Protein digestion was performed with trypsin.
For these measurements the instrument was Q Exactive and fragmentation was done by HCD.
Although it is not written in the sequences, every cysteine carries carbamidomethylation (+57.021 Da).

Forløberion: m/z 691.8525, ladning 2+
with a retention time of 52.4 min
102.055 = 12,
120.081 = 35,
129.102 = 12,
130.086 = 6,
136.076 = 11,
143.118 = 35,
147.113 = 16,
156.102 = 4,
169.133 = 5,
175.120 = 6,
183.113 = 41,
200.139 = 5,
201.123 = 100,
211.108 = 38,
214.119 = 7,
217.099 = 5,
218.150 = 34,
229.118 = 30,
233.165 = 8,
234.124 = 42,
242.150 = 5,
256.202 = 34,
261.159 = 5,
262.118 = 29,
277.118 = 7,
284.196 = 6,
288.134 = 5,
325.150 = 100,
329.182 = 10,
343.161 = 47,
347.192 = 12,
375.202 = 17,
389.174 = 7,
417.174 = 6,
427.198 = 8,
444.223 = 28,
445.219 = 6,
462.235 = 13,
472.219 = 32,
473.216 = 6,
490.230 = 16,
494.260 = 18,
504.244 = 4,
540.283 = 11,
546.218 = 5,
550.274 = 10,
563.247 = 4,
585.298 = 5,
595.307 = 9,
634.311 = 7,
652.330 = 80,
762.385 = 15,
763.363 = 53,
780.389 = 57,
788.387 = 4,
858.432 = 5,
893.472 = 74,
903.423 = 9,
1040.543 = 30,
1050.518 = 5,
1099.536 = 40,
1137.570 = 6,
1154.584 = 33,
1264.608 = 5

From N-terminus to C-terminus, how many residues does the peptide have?
It has 12 residues.

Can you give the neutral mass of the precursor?
1381.690 Da, from (m/z − 1.00728) × 2.

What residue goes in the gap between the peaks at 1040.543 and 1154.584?
The gap is 114.041, which matches asparagine (N), residue mass 114.043.

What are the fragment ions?
- y1+, 147.11
- y2+, 218.15
- y3+, 347.19
- y4+, 494.26
- y5+, 595.31
- y6+, 652.33
- y7+, 780.39
- y8+, 893.47
- y9+, 1040.54
- y10+, 1154.58
- b2+, 229.12
- b3+, 343.16
- b4+, 490.23
- b7+, 788.39
- y1-H2O+, 129.10
- y1-NH3+, 130.09
- y2-H2O+, 200.14
- y3-H2O+, 329.18
- y7-H2O+, 762.39
- y7-NH3+, 763.36
- b2-H2O+, 211.11
- b3-H2O+, 325.15
- b4-H2O+, 472.22
- b5-H2O+, 585.30
- a1+, 102.06
- a2+, 201.12
- a4+, 462.24
- VN internal, 214.12
- FL-CO internal, 233.17
- NF-CO internal, 234.12
- LQ internal, 242.15
- FL internal, 261.16
- NF internal, 262.12
- FE internal, 277.12
- NFL internal, 375.20
- Imm-F, 120.08

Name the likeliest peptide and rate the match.
- EVNFLQGTFEAK - 99%

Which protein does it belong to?
Serpin domain-containing protein (PSYICH_LOCUS5996, A0A9P0CN97), residues 214 to 225.

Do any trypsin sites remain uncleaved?
Zero missed sites.